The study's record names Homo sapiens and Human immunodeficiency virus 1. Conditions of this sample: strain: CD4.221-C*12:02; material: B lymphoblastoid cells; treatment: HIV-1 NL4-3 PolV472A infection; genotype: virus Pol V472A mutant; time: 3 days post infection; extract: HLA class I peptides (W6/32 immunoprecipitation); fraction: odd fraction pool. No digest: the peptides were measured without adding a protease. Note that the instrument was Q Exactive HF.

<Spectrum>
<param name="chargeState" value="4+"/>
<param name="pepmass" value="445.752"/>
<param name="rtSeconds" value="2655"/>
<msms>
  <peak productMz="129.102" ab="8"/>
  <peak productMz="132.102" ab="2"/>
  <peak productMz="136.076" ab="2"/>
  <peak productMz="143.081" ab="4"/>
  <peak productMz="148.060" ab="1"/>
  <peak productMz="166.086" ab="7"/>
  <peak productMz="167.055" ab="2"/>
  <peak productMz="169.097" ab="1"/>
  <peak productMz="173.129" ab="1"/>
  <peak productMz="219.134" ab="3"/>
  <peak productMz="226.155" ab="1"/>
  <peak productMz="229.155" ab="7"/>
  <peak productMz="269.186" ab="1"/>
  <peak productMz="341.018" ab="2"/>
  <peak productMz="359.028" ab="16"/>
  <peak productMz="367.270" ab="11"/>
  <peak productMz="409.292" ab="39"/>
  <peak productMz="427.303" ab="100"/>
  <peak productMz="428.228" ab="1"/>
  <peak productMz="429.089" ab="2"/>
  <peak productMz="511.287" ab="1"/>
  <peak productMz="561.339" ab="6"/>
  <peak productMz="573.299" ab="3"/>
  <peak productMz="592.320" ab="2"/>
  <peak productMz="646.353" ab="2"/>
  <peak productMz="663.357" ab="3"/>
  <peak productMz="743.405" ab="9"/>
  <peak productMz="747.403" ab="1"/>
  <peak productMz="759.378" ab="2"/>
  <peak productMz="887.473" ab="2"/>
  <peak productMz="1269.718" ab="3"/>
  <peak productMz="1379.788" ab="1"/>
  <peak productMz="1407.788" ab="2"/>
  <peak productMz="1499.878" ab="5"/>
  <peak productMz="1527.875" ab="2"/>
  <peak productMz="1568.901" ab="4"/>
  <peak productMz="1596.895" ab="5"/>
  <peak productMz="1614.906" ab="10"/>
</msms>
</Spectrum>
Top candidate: SSRLEWKKLGRSVSF
Chance of being right: 0.90
Elemental formula: C80H130N24O22
Monoisotopic mass: 1778.9792 Da
Explained intensity: 13%
Bonds covered: 5 of 14
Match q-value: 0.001
From protein: Junctional adhesion molecule B (JAM2, P57087)
Observed mass: 1778.979 Da
Assignments:
1614.906  b14
166.086  y1
1596.895  b14-H2O
1499.878  a13
573.299  b5
887.473  b7
1527.875  b13
759.378  b6